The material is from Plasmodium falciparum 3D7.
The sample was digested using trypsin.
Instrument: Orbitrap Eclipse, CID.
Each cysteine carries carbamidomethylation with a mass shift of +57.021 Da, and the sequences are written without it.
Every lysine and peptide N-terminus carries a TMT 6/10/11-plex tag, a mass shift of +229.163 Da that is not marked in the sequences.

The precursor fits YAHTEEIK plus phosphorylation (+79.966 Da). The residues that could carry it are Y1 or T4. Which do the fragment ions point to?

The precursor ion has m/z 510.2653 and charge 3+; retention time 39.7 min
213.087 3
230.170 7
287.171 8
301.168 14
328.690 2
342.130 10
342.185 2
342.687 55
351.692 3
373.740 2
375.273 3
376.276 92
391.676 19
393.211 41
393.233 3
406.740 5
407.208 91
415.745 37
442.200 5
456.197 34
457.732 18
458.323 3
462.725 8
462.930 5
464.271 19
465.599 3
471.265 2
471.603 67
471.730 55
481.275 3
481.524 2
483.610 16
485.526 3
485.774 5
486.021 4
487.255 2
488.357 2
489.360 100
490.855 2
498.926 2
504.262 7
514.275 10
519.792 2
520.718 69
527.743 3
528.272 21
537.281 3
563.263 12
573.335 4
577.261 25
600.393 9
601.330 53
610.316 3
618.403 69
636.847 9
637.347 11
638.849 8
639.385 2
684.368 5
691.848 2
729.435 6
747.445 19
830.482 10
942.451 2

The signal assigned to b3 2+ at 301.168, b2 at 464.271 and b3 at 601.330 is compatible with T4 and not with Y1. The modification is located at T4, i.e. YAHT(ph)EEIK.

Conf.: secure, 99%
Fragment annotation:
cleaved tag	230.170
b3 2+	301.168
b4-H3PO4 2+	342.687
y1	376.276
b4 2+	391.676
b1	393.233
b5-H3PO4 2+	407.208
y5-H3PO4 2+	415.745
b5 2+	456.197
b2	464.271
b6-H3PO4 2+	471.730
y2	489.360
precursor-H2O 3+	504.262
y7-H3PO4 2+	519.792
b6 2+	520.718
b7-H3PO4 2+	528.272
a3	573.335
b7 2+	577.261
y3-H2O	600.393
b3	601.330
y3	618.403
b4-H3PO4	684.368
y4-H2O	729.435
y4	747.445
y5-H3PO4	830.482
b6-H3PO4	942.451